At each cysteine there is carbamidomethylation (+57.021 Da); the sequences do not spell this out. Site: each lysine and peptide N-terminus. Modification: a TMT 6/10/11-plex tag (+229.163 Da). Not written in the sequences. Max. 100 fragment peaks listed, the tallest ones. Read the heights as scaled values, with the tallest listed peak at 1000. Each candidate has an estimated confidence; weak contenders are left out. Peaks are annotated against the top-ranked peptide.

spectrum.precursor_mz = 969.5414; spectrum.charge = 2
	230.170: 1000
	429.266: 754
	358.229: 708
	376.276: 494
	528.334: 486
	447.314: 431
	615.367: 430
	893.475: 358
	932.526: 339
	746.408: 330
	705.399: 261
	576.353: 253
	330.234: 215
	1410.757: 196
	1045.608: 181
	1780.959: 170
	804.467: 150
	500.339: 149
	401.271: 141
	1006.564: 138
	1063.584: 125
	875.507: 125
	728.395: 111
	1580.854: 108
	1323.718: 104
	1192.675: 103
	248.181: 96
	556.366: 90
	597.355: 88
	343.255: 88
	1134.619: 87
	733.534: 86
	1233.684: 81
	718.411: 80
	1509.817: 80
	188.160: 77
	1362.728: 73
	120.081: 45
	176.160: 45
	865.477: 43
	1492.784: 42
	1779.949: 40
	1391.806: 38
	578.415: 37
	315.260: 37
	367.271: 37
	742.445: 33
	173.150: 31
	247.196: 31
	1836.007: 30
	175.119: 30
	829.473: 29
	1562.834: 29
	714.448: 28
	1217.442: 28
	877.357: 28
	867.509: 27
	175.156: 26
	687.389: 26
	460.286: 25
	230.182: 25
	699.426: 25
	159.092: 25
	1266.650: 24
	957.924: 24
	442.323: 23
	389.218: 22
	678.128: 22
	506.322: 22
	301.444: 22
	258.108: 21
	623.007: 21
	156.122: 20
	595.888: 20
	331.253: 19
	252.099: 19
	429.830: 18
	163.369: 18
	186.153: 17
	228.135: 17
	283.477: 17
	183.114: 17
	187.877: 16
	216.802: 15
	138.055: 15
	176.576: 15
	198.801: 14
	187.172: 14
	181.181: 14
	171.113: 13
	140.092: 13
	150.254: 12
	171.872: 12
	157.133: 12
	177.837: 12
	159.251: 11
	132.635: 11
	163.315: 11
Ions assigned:
ion	m/z
y1	376.276
y2	447.314
y3	576.353
y4	705.399
y5	804.467
y6	875.507
y7	932.526
y8	1045.608
y9	1192.675
y10	1323.718
y11	1410.757
y12	1509.817
y13	1580.854
b1	358.229
b2	429.266
b3	528.334
b4	615.367
b5	746.408
b6	893.475
b7	1006.564
b8	1063.584
b9	1134.619
b10	1233.684
b11	1362.728
y4-H2O	687.389
y12-NH3	1492.784
b4-H2O	597.355
b5-H2O	728.395
a1	330.234
a2	401.271
a3	500.339
a5	718.411
a6	865.477
internal AV	171.113
internal GAV	228.135
internal FLGA	389.218
imm F	120.081
whole tag	230.170
ID: QAVSMFLGAVEEAK
Posterior probability: 99%
Mods: only the fixed ones
Monoisotopic mass: 1937.0698 Da
Matched intensity: 82%
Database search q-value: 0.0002
Protein's organism: Homo sapiens
Observed mass: 1937.068 Da
Stretches of unproven order: none

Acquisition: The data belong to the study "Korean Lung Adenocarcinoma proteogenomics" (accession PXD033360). Species sampled: Homo sapiens. The sample: material: lung tissue; clinical group: never-smoker lung adenocarcinoma without EGFR or ALK alteration; extract: tryptic peptides, high-pH reversed-phase fraction, global proteome; fraction: 16. Protein cleavage by trypsin. The instrument in this experiment was Q Exactive; ions were fragmented by HCD.